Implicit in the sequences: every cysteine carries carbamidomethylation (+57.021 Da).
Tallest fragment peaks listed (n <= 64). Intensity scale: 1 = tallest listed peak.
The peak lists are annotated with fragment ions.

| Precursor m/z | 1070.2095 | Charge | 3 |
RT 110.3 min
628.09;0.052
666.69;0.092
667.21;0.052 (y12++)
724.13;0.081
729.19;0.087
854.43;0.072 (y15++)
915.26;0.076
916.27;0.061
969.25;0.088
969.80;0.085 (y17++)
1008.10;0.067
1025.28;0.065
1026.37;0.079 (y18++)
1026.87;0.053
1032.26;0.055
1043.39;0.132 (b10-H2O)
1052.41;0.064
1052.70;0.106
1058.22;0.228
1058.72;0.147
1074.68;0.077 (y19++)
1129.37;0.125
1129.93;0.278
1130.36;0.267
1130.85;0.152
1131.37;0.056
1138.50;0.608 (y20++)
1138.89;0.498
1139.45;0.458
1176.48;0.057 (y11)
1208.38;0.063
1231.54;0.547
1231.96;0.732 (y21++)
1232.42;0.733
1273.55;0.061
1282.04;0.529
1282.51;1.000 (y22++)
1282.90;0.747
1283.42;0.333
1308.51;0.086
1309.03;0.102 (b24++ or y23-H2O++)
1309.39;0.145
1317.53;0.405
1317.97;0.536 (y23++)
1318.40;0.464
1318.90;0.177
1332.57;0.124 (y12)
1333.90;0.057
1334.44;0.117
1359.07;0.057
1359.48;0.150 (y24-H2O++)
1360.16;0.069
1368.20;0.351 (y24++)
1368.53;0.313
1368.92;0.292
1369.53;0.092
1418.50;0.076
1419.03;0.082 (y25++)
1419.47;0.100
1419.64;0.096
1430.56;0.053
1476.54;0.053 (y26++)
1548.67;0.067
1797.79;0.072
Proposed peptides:
- LGSDTTATWQPLTEFLDRPSISQALEFGK [confident, 99%]
Mods: none
Chemical formula: C144H222N36O47
Precursor mass error: -0.7 ppm
Explained intensity: 33%
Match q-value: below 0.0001
Measured neutral mass: 3207.607 Da
Residues the ladder does not order: L1-S3, T13-E14, F15-D17, P19-K29

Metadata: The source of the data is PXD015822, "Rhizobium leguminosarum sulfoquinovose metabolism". The sample comes from Rhizobium cf. leguminosarum. Experimental condition: material: whole cell lysate; treatment: sulfoquinovose. Protein cleavage by trypsin. The spectra come from LTQ Orbitrap Elite, and fragmentation was by CID. Fragment tolerance: 0.5 m/z.